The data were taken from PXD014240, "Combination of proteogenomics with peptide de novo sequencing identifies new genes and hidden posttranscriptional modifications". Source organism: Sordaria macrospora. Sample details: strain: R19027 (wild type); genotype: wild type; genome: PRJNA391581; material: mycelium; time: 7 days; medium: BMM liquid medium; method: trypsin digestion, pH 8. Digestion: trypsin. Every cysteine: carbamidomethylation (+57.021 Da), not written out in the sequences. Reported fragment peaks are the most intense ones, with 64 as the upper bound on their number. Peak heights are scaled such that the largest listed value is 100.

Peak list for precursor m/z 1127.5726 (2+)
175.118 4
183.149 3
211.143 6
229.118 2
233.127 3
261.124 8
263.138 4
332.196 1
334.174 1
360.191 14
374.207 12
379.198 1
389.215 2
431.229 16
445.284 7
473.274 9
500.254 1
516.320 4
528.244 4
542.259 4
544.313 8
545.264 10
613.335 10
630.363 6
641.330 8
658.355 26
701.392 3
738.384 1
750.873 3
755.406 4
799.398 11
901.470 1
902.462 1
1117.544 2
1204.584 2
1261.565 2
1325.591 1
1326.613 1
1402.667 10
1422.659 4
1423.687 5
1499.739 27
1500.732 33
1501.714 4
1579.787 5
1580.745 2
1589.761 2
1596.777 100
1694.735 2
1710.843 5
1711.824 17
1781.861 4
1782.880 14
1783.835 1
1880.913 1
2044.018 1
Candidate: LPYVANPPPTSSEAEQAIVDR
Confidence: 98%
Chemical formula: C99H156N26O34
Intensity explained: 74%
Cleavages seen: 13 of 20
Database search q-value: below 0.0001
From protein: Carboxymuconolactone decarboxylase-like domain-containing protein (SMACR_06509, A0A8S8ZHJ2)
Organism: Sordaria macrospora
Observed mass: 2253.131 Da
Fragment matches:
y1	175.118
y3	389.215
y6	701.392
y8	901.470
y10	1117.544
y11	1204.584
y13	1402.667
y14	1499.739
y15	1596.777
y16	1710.843
y17	1781.861
y18	1880.913
y19	2044.018
b2	211.143
b3	374.207
b4	473.274
b5	544.313
b6	658.355
b7	755.406
b6-NH3	641.330
b7-NH3	738.384
a2	183.149
a5	516.320
a6	630.363
int. PY-CO	233.127
int. PY	261.124
int. YV	263.138
int. YVA	334.174
int. PYV	360.191
int. PYVA	431.229
y14 isotope	1500.732